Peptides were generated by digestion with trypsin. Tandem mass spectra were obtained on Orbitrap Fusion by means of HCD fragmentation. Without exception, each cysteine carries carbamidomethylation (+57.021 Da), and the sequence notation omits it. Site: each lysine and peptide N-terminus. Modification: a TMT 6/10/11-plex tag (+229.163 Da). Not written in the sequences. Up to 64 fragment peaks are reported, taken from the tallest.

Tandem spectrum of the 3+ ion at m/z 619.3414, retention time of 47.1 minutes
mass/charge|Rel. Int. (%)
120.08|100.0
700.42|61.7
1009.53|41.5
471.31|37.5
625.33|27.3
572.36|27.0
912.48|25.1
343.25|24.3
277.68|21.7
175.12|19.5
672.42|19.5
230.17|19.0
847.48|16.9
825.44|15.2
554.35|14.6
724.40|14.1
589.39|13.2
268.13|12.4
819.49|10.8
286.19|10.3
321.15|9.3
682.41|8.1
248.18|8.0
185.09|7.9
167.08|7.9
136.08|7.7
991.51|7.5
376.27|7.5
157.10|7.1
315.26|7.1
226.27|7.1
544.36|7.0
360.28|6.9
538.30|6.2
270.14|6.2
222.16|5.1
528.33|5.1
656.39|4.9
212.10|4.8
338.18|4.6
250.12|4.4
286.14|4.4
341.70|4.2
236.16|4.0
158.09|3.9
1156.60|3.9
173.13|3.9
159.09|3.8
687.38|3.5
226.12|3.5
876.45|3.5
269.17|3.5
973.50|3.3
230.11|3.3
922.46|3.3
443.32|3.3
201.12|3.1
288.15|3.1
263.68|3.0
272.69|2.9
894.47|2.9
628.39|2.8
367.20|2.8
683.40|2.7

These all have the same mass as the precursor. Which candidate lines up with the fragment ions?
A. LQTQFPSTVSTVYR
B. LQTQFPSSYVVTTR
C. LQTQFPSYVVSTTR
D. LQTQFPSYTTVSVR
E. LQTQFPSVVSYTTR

Select A (LQTQFPSTVSTVYR).

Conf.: almost certain
Labelled peaks:
| m/z | ion |
|---|---|
| 175.12 | y1+ |
| 338.18 | y2+ |
| 538.30 | y4+ |
| 625.33 | y5+ |
| 724.40 | y6+ |
| 825.44 | y7+ |
| 912.48 | y8+ |
| 1009.53 | y9+ |
| 1156.60 | y10+ |
| 343.25 | b1+ |
| 471.31 | b2+ |
| 572.36 | b3+ |
| 700.42 | b4+ |
| 847.48 | b5+ |
| 158.09 | y1-NH3+ |
| 321.15 | y2-NH3+ |
| 894.47 | y8-H2O+ |
| 991.51 | y9-H2O+ |
| 554.35 | b3-H2O+ |
| 682.41 | b4-H2O+ |
| 315.26 | a1+ |
| 443.32 | a2+ |
| 544.36 | a3+ |
| 672.42 | a4+ |
| 819.49 | a5+ |
| 157.10 | int PS-CO |
| 167.08 | int PS-H2O |
| 173.13 | int TV-CO |
| 185.09 | int PS |
| 201.12 | int TV |
| 212.10 | int QT-H2O |
| 230.11 | int QT |
| 270.14 | int STV-H2O |
| 288.15 | int STV |
| 120.08 | imm. F |
| 136.08 | imm. Y |
| 230.17 | intact tag |